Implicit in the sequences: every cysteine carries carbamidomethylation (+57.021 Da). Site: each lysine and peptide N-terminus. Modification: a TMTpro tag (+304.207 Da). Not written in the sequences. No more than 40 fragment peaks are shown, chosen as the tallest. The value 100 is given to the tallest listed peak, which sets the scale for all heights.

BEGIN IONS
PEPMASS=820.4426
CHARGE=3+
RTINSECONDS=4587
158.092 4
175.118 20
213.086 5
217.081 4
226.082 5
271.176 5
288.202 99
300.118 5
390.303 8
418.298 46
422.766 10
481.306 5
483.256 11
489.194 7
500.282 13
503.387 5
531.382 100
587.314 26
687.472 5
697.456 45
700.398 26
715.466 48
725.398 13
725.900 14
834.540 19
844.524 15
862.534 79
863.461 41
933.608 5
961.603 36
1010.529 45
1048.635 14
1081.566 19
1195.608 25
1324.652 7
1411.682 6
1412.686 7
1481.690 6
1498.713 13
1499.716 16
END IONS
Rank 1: LLPSFVSSENAFYLSPDIR
Match probability: 0.99
PTMs: only the fixed ones; Chemical formula: C108[13C]7H176N24[15N]2O33; Calculated monoisotopic mass: 2458.3069 Da; Precursor error: -0.4 ppm; Intensity explained: 94%; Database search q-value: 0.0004; Source protein: Collagen alpha-3(VI) chain (COL6A3, P12111); Location: 2815-2833; Taxon: Homo sapiens
Fragment ions: 531.382 = b2, 288.202 = y2, 862.534 = b5, 715.466 = b4, 418.298 = b1, 697.456 = b4-H2O, 1010.529 = y8, 863.461 = y7, 961.603 = b6, 587.314 = y5, 700.398 = y6, 1195.608 = y10, 175.118 = y1, 834.540 = a5, 1081.566 = y9, 1499.716 = y13 13C, 844.524 = b5-H2O, 1048.635 = b7, 500.282 = y4, 1498.713 = y13, 483.256 = y4-NH3, 390.303 = a1, 1412.686 = y12 13C, 1324.652 = y11, 1481.690 = y13-NH3, 1411.682 = y12, 933.608 = a6, 213.086 = internal PD, 271.176 = y2-NH3, 503.387 = a2, 300.118 = internal SPD, 687.472 = a4, 158.092 = y1-NH3, 217.081 = internal SE

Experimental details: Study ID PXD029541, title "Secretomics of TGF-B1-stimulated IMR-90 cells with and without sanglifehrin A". The analysed material came from Homo sapiens. Recorded for this sample: strain: IMR-90; material: lung fibroblast culture supernatant (secretome); method: TMT multiplexed, Orbitrap Fusion Lumos; extract: tryptic peptides. Cleavage enzyme: trypsin.